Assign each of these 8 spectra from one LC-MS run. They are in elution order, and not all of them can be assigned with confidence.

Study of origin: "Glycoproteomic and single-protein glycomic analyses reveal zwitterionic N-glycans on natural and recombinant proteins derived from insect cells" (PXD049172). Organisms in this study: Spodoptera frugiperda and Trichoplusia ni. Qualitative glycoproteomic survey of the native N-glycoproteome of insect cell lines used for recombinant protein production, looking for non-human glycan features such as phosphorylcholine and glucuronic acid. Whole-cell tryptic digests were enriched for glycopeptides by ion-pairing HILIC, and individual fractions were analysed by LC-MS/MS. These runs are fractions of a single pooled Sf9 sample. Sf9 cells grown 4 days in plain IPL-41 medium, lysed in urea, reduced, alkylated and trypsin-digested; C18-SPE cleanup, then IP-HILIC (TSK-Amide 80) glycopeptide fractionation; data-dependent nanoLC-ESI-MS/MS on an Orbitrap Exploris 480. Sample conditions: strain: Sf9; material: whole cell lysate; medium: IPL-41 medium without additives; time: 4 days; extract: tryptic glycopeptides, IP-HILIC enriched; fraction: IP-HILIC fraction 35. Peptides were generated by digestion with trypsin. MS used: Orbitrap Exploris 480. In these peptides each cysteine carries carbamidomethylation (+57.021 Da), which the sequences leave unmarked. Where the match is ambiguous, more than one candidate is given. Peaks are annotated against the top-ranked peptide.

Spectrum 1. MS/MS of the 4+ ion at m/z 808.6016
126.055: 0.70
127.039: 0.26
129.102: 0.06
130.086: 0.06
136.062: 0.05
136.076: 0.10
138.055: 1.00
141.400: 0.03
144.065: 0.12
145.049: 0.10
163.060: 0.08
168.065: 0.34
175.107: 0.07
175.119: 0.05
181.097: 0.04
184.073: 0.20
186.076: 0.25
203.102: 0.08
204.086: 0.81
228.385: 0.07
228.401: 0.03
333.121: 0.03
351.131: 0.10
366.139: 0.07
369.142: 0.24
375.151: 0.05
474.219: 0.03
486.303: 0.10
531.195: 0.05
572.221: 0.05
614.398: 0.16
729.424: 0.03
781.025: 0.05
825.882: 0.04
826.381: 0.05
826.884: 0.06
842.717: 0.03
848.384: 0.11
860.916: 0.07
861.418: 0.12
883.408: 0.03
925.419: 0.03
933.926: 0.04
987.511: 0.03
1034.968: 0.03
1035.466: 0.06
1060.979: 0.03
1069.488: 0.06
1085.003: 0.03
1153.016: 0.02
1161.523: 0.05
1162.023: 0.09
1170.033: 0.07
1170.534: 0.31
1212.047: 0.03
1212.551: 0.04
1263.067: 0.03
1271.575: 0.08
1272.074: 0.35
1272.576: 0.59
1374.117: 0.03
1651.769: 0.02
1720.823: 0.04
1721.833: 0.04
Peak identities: 138.055 [ox HexNAc fragment], 144.065 [ox HexNAc fragment], 168.065 [ox HexNAc-2H2O], 175.107 [a2+], 175.119 [y1+], 186.076 [ox HexNAc-H2O], 203.102 [b2+], 204.086 [ox HexNAc], 366.139 [ox HexHexNAc], 375.151 [b4+], 474.219 [b5+], 486.303 [y4+], 614.398 [y5+], 729.424 [y6+], 825.882 [y14++], 826.381 [y14++ iso1], 826.884 [y14++ iso2], 987.511 [y8+], 1170.033 [Y0++], 1271.575 [Y1++]
Top hit: TTGDVTN(+892.32)GSCACKEEDKPITR, 0.90
Formula: C126H211N31O63S2
Stretches of unproven order: G3-D4, T6-N7, G8-K13, P18-T20

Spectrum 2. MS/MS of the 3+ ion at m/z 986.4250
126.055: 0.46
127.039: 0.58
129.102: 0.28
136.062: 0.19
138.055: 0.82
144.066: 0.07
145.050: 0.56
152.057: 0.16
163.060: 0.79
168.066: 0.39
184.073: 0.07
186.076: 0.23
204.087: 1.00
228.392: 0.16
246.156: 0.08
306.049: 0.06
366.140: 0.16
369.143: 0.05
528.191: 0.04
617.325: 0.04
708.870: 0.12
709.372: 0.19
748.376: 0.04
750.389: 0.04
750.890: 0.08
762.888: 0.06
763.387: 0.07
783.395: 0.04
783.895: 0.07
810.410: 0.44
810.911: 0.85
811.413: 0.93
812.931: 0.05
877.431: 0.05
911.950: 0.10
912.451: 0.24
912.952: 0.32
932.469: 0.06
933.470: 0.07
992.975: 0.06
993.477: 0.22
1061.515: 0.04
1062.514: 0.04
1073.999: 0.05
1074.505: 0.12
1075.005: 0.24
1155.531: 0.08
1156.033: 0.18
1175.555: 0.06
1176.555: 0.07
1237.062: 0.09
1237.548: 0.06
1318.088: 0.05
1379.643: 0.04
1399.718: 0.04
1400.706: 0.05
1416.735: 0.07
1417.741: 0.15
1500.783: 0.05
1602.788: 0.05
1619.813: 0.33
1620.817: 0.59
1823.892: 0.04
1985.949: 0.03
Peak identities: 138.055 [ox HexNAc fragment], 144.066 [ox HexNAc fragment], 168.066 [ox HexNAc-2H2O], 186.076 [ox HexNAc-H2O], 204.087 [ox HexNAc], 246.156 [y2+], 366.140 [ox HexHexNAc], 528.191 [ox Hex2HexNAc], 617.325 [y5+], 708.870 [Y0++], 709.372 [Y0++ iso1], 783.395 [b7-NH3+], 810.410 [Y1++], 810.911 [Y1++ iso1], 811.413 [Y1++ iso2], 911.950 [Y2++], 932.469 [y8+], 933.470 [y8+ iso1], 992.975 [Y3++], 1061.515 [y9+], 1062.514 [y9+ iso1], 1073.999 [Y4++], 1175.555 [y10+], 1176.555 [y10+ iso1], 1416.735 [Y0+], 1619.813 [Y1+], 1620.817 [Y1+ iso1]
Top hit: KIN(+1540.53)ESVEELEAR, 0.90
Formula: C117H197N19O68
Stretches of unproven order: K1-I2, S5-E7, E8-E10, A11-R12

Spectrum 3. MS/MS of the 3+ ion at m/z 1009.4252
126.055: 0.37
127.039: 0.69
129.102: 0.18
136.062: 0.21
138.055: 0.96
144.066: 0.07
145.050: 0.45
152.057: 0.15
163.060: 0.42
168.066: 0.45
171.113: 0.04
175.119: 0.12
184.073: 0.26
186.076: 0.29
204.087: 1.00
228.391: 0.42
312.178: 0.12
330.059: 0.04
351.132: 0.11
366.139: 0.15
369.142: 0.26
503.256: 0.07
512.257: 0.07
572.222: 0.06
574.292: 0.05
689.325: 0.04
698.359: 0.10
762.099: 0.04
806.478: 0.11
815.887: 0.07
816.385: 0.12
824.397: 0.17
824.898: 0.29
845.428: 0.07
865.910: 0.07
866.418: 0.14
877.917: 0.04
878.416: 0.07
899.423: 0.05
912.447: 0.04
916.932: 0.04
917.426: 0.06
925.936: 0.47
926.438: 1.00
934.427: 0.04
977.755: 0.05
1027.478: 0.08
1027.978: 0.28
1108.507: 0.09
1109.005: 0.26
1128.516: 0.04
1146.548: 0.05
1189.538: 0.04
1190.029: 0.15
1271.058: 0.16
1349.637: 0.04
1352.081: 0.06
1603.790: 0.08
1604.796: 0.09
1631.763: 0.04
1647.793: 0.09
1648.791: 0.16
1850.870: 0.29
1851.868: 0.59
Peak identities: 138.055 [ox HexNAc fragment], 144.066 [ox HexNAc fragment], 168.066 [ox HexNAc-2H2O], 175.119 [y1+], 186.076 [ox HexNAc-H2O], 204.087 [ox HexNAc], 312.178 [y2+], 366.139 [ox HexHexNAc], 512.257 [y4+], 689.325 [b6+], 698.359 [y6+], 824.397 [Y0++], 824.898 [Y0++ iso1], 845.428 [y7+], 925.936 [Y1++], 926.438 [Y1++ iso1], 1027.478 [Y2++], 1108.507 [Y3++], 1128.516 [y9-NH3+], 1189.538 [Y4++], 1647.793 [Y0+], 1648.791 [Y0+ iso1], 1850.870 [Y1+], 1851.868 [Y1+ iso1]
Top hit: TGSEKWN(+1378.48)FSVAEHR, 0.90
Formula: C124H192N24O63
Stretches of unproven order: T1-W6, S9-V10, A11-E12

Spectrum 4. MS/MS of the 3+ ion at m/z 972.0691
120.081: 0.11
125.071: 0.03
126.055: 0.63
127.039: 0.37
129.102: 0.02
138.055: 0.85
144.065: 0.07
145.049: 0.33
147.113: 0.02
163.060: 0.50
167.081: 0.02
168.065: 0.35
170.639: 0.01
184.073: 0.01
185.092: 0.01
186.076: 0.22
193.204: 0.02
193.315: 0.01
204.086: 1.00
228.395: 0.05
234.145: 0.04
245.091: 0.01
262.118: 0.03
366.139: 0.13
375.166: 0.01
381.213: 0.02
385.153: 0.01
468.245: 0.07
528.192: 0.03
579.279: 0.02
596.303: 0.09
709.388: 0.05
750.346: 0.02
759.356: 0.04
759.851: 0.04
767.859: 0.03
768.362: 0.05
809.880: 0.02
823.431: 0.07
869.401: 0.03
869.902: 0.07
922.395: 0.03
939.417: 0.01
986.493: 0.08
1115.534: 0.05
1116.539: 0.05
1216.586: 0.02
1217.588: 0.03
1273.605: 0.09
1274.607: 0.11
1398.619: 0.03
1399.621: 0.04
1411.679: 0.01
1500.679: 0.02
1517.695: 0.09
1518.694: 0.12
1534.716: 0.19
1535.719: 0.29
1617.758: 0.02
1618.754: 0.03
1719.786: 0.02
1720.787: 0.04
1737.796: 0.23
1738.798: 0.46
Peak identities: 120.081 [immonium F], 129.102 [y1-H2O+], 138.055 [ox HexNAc fragment], 144.065 [ox HexNAc fragment], 147.113 [y1+], 168.065 [ox HexNAc-2H2O], 186.076 [ox HexNAc-H2O], 204.086 [ox HexNAc], 234.145 [y2+], 245.091 [b2-NH3+], 262.118 [b2+], 366.139 [ox HexHexNAc], 381.213 [y3+], 468.245 [y4+], 528.192 [ox Hex2HexNAc], 579.279 [y5-NH3+], 596.303 [y5+], 709.388 [y6+], 767.859 [Y0++], 768.362 [Y0++ iso1], 823.431 [y7+], 869.401 [Y1++], 869.902 [Y1++ iso1], 922.395 [b8-NH3+], 939.417 [b8+], 986.493 [y8+], 1115.534 [y9+], 1116.539 [y9+ iso1], 1216.586 [y10+], 1217.588 [y10+ iso1], 1273.605 [y11+], 1274.607 [y11+ iso1], 1534.716 [Y0+], 1535.719 [Y0+ iso1], 1737.796 [Y1+], 1738.798 [Y1+ iso1]
Top hit: FN(+1378.48)GTEYNIQSFSK selected as M+1, 0.90
Formula: C121H185N19O63
Stretches of unproven order: F1-N2

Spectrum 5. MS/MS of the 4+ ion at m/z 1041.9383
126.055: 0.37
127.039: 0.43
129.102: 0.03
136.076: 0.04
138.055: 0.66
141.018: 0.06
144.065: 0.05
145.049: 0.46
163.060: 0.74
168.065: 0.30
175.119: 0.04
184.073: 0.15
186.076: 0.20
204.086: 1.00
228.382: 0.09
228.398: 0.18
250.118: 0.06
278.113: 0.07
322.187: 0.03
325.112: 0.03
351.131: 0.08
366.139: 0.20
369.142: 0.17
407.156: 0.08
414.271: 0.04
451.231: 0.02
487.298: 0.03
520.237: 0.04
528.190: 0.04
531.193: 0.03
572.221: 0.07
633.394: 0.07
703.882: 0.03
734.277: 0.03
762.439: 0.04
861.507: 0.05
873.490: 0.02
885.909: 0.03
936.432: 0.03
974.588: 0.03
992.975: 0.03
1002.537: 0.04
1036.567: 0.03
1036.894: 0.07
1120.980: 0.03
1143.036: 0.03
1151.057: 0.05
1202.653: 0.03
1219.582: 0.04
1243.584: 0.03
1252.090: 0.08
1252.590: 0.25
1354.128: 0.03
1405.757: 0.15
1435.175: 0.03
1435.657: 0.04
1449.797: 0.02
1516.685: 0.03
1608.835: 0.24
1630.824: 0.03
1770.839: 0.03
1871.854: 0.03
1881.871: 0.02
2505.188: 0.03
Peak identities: no ion series assigned
Top hit: unassigned

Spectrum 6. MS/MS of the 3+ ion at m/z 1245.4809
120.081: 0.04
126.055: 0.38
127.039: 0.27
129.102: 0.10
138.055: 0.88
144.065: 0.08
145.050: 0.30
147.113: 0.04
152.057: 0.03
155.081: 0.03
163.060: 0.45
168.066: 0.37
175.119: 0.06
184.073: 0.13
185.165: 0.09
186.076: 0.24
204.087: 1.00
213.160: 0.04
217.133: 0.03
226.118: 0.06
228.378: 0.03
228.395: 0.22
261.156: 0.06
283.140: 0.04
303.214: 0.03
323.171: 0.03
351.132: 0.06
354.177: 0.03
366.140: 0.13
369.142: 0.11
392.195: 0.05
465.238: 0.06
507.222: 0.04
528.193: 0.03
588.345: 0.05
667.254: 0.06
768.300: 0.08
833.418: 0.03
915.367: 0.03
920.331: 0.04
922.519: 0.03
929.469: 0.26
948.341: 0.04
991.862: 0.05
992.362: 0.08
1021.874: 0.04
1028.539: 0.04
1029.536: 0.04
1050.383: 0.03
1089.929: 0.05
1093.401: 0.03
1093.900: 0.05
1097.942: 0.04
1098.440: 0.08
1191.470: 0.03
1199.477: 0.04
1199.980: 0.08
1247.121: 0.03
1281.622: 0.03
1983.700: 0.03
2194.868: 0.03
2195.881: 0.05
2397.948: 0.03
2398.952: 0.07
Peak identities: no ion series assigned
Top hit: none found

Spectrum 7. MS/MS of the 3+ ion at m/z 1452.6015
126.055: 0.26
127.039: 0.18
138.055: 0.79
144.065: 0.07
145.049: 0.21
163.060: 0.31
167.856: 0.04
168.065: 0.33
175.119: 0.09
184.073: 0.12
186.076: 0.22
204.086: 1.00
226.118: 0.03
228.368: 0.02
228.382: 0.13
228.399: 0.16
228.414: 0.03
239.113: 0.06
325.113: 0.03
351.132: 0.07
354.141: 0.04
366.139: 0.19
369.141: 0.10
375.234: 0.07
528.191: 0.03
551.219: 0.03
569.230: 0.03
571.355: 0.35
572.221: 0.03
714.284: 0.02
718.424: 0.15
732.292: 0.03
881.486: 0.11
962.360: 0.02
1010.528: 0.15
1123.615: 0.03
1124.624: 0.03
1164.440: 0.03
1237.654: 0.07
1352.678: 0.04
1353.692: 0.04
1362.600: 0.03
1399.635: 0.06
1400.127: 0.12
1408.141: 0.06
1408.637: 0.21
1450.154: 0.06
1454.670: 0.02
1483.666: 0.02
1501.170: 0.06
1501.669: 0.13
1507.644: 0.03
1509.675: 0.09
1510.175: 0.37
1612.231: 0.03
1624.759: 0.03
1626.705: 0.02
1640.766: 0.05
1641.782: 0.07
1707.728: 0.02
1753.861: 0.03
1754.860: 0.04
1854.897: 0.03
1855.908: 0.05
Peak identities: 138.055 [ox HexNAc fragment], 144.065 [ox HexNAc fragment], 168.065 [ox HexNAc-2H2O], 175.119 [y1+], 186.076 [ox HexNAc-H2O], 204.086 [ox HexNAc], 239.113 [b2+], 354.141 [b3+], 366.139 [ox HexHexNAc], 375.234 [y3+], 528.191 [ox Hex2HexNAc], 551.219 [b5-H2O+], 569.230 [b5+], 571.355 [y5+], 714.284 [b6-H2O+], 718.424 [y6+], 732.292 [b6+], 881.486 [y7+], 1010.528 [y8+], 1123.615 [y9+], 1124.624 [y9+ iso1], 1237.654 [y10+], 1352.678 [y11+], 1353.692 [y11+ iso1], 1408.141 [Y0++], 1509.675 [Y1++], 1640.766 [y13+], 1641.782 [y13+ iso1], 1753.861 [y14+], 1754.860 [y14+ iso1], 1854.897 [y15+], 1855.908 [y15+ iso1]
Top hit: THDNTYN(+1540.53)DTLQCDNIEYFPVTVR, 0.90
Formula: C179H275N35O88S
Stretches of unproven order: T1-H2, N4-T5, N7-D8, Q11-C12, P19-V20, T21-V22

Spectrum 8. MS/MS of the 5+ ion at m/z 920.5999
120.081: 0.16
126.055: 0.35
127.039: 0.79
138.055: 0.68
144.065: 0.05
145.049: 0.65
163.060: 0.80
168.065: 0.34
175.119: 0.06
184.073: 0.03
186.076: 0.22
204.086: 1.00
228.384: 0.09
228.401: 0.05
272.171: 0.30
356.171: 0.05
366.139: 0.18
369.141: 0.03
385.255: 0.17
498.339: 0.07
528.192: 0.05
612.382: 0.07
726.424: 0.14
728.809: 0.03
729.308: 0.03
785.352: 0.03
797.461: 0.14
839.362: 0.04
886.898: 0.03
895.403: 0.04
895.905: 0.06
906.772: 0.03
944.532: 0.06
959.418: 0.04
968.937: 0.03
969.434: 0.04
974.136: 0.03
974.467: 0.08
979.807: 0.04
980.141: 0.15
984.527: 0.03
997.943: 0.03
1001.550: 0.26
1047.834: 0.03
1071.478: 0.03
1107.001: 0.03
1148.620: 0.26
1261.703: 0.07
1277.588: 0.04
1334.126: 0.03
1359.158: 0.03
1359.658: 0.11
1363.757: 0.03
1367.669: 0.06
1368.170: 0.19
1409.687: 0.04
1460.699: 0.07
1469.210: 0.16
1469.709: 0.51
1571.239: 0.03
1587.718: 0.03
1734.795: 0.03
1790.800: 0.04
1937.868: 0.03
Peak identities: 120.081 [immonium F], 138.055 [ox HexNAc fragment], 144.065 [ox HexNAc fragment], 168.065 [ox HexNAc-2H2O], 175.119 [y1+], 186.076 [ox HexNAc-H2O], 204.086 [ox HexNAc], 272.171 [y2+], 356.171 [b3+], 366.139 [ox HexHexNAc], 385.255 [y3+], 498.339 [y4+], 528.192 [ox Hex2HexNAc], 612.382 [y5+], 726.424 [y6+], 728.809 [b14-NH3++], 729.308 [b14-NH3++ iso1], 785.352 [b15-NH3++], 797.461 [y7+], 886.898 [b17-H2O++], 895.905 [b17++], 944.532 [y8+], 959.418 [b9+], 969.434 [b18++], 979.807 [Y1+++], 984.527 [y9-NH3+], 1001.550 [y9+], 1148.620 [y10+], 1261.703 [y11+], 1367.669 [Y0++], 1368.170 [Y0++ iso1], 1469.210 [Y1++], 1469.709 [Y1++ iso1], 1790.800 [b17+], 1937.868 [b18+]
Top hit: FAHGSDKTDANN(+1864.63)NTLFGFANNLLPR, 0.90
Formula: C190H296N38O93
Stretches of unproven order: F1-H3, G4-D9, A10-T14